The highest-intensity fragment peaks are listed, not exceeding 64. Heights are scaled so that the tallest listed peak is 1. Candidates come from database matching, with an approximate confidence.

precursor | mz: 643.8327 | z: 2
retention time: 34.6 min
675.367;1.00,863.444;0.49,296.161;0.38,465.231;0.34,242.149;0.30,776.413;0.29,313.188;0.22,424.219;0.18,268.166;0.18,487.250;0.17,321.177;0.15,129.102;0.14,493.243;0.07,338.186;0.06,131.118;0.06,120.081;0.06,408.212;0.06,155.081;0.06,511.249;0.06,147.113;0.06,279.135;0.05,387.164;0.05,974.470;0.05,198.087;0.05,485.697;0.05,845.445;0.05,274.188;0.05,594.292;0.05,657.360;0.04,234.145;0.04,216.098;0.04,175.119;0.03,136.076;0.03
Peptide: (-17.03)-QALQSTPLGSSSK (99%)
Formula: C54H91N15O21
Intensity explained: 92%
Backbone bonds with an ion: 9 of 12
From protein: Protein transport protein Sec16A (SEC16A, O15027)
Location: 60-72
Fragment annotation:
m/z 147.113: y1
m/z 234.145: y2
m/z 321.177: y3
m/z 408.212: y4
m/z 465.231: y5
m/z 675.367: y7
m/z 338.186: y7(2+)
m/z 776.413: y8
m/z 863.444: y9
m/z 296.161: b3
m/z 424.219: b4
m/z 511.249: b5
m/z 129.102: y1-18
m/z 657.360: y7-18
m/z 974.470: y10-17
m/z 487.250: y10-18(2+)
m/z 279.135: b3-17
m/z 493.243: b5-18
m/z 594.292: b6-18
m/z 155.081: a2
m/z 268.166: a3
m/z 198.087: internal QS-18
m/z 216.098: internal QS
m/z 242.149: internal LQ
m/z 313.188: internal ALQ

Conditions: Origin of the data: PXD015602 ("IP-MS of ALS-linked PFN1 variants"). Organism of origin: Homo sapiens. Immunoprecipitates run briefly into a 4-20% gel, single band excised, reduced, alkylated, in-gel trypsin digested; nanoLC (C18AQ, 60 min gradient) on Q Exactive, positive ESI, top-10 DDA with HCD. Conditions of this sample: extract: immunoprecipitation of PFN1. Enzyme used for proteolysis: trypsin. Fragmentation was carried out by HCD, with Q Exactive as the instrument.